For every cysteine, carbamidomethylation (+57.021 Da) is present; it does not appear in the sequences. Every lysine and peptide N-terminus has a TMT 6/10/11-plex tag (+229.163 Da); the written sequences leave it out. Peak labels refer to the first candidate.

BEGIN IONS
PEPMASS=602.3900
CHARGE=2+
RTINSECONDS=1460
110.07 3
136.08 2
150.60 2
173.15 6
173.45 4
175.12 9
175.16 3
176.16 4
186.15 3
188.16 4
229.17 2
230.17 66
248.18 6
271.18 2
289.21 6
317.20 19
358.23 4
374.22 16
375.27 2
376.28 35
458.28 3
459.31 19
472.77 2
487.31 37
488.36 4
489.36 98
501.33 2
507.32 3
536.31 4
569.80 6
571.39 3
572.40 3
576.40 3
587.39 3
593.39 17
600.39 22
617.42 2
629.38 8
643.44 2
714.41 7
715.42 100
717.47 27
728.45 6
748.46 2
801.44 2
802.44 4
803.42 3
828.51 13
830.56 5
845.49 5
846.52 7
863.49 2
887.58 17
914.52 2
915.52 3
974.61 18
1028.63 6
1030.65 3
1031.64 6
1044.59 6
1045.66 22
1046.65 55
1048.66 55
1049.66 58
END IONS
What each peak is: 230.17 [cleaved tag], 289.21 [a1], 317.20 [b1], 374.22 [b2], 376.28 [y1], 459.31 [a3], 487.31 [b3], 489.36 [y2], 593.39 [precursor-H2O++], 600.39 [b4], 715.42 [b5], 717.47 [y4], 828.51 [b6], 830.56 [y5], 887.58 [y6]
Proposed sequence: SGIIDLK
Chance of being right: 99%
Molecular formula: C49[13C]8H100N10[15N]2O15; Calculated monoisotopic mass: 1202.7640 Da; Precursor error: +1.2 ppm; Matched intensity: 57%; Backbone bonds with an ion: 6 of 6; Protein match: Cysteine desulfurase (NFS1, Q9Y697); Location: 181-187; Protein's organism: Homo sapiens; Neutral mass: 1202.765 Da; Order not shown by the fragments: none

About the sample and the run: Sample organism: Homo sapiens. Conditions of this sample: material: sperm from semen; clinical group: normal. The protease used was trypsin. Peptides were fragmented with HCD and the spectra were recorded on Orbitrap Fusion.